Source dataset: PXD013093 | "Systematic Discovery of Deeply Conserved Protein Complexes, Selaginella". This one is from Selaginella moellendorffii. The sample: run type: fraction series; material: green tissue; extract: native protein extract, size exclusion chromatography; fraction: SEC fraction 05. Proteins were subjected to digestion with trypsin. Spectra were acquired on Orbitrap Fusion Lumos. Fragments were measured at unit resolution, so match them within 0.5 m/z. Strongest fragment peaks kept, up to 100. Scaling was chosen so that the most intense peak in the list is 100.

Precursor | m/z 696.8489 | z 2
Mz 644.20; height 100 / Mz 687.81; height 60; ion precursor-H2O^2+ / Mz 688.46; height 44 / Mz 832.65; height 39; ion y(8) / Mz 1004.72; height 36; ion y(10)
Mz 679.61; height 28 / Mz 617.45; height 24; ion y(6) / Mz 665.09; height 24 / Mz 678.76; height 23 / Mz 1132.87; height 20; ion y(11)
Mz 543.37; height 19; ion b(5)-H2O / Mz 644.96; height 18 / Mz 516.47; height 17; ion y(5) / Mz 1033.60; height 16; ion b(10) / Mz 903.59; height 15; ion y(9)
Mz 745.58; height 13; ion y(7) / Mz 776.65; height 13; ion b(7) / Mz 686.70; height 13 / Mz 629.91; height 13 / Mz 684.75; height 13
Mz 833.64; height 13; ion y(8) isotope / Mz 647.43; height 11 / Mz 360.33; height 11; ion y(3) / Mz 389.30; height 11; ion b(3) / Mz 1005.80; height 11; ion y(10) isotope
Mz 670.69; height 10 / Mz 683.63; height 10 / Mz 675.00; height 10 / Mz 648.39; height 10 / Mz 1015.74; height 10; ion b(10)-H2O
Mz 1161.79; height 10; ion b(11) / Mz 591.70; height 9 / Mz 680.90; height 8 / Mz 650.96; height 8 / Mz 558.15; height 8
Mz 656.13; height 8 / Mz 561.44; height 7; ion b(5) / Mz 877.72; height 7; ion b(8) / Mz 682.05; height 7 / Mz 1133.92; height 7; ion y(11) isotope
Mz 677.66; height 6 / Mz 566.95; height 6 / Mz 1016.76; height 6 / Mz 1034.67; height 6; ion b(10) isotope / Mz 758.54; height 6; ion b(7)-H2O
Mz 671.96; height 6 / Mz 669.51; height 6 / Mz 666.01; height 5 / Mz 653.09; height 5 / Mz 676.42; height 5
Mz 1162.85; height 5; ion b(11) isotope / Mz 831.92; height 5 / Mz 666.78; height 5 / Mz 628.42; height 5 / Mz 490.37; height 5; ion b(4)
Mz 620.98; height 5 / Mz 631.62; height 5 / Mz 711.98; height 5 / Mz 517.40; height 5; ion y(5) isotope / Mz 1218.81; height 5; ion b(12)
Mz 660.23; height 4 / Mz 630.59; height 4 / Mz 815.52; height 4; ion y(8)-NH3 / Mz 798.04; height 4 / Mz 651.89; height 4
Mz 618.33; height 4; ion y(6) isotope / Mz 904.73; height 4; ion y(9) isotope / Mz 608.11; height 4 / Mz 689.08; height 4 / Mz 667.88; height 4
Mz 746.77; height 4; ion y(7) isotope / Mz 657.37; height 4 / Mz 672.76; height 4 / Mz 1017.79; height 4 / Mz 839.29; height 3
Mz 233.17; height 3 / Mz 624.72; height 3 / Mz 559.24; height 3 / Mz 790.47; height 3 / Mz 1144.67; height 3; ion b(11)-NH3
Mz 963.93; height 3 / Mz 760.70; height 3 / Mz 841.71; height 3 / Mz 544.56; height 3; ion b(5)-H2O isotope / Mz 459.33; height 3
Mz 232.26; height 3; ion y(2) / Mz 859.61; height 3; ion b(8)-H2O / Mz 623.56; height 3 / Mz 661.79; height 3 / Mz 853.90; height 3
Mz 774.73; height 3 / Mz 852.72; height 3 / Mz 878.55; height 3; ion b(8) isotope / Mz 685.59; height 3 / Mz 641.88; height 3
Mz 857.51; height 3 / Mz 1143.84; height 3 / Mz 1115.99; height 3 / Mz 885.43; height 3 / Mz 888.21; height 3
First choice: M[Oxidation]IQTASQTGVQGR 99%
Molecular formula: C55H97N19O21S; Monoisotopic mass: 1391.6827 Da; Error: +0.4 ppm; Matched intensity: 43%; Cleavages seen: 10 of 12; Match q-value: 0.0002; Precursor neutral mass: 1391.683 Da; Order taken from the database: M1-I2, G9-V10